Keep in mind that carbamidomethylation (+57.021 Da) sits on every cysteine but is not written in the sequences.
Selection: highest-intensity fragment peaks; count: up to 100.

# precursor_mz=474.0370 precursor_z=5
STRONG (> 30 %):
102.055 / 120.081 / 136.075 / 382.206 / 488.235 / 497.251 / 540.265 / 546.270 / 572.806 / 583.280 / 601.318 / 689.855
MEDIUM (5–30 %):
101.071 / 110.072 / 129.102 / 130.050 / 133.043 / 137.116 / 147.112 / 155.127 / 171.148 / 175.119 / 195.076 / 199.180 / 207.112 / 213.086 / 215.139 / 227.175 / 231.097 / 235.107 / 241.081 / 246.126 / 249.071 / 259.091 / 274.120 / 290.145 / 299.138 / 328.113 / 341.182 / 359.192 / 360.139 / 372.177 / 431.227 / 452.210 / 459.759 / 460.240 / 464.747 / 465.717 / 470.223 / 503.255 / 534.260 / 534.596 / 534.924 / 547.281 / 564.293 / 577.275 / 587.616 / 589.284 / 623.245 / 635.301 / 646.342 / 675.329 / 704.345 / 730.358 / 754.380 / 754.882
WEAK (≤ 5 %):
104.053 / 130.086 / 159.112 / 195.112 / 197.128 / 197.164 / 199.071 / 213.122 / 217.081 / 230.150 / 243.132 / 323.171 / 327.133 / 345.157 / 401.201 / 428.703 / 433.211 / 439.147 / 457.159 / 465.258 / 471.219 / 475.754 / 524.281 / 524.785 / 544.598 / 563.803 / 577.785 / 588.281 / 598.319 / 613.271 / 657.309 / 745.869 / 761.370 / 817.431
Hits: {"KTEELEEESFPERSKKEDR": 0.99}
Modified residues: none
Elemental formula: C99H160N28O39
Calculated mass: 2365.1397 Da
Precursor error: +3.7 ppm
Cleavages seen: 14 of 18
Species: Homo sapiens
Neutral mass: 2365.149 Da
Fragment ions:
- 175.119: y1 +R
- 290.145: y2 +D
- 547.281: y4 +KE
- 459.759: y7 2+ +RSK
- 524.281: y8 2+ +E
- 572.806: y9 2+ +P
- 382.206: y9 3+
- 646.342: y10 2+ +F
- 431.227: y10 3+
- 689.855: y11 2+ +S
- 460.240: y11 3+
- 754.380: y12 2+ +E
- 503.255: y12 3+
- 546.270: y13 3+ +E
- 589.284: y14 3+ +E
- 230.150: b2 +KT
- 359.192: b3 +E
- 488.235: b4 +E
- 601.318: b5 +L
- 730.358: b6 +E
- 563.803: y9-H2O 2+
- 564.293: y9-NH3 2+
- 745.869: y12-NH3 2+
- 213.122: b2-NH3
- 341.182: b3-H2O
- 470.223: b4-H2O
- 199.071: int. ES-H2O
- 207.112: int. SF-CO
- 213.086: int. TE-H2O
- 215.139: int. EL-CO
- 217.081: int. ES
- 231.097: int. TE
- 235.107: int. SF
- 241.081: int. EE-H2O
- 243.132: int. EL
- 259.091: int. EE
- 360.139: int. TEE
- 372.177: int. EEL
- 102.055: imm(E)
- 120.081: imm(F)
- 524.785: y8 2+ M+1
- 754.882: y12 2+ M+1

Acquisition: Species: Homo sapiens. Sample details: material: prostate tissue (FFPE radical prostatectomy); extract: whole cell protein extract, SAX fractionated; method: Super-SILAC spike-in reference, Q Exactive. Digestion protease: trypsin. Method used for fragmentation: HCD.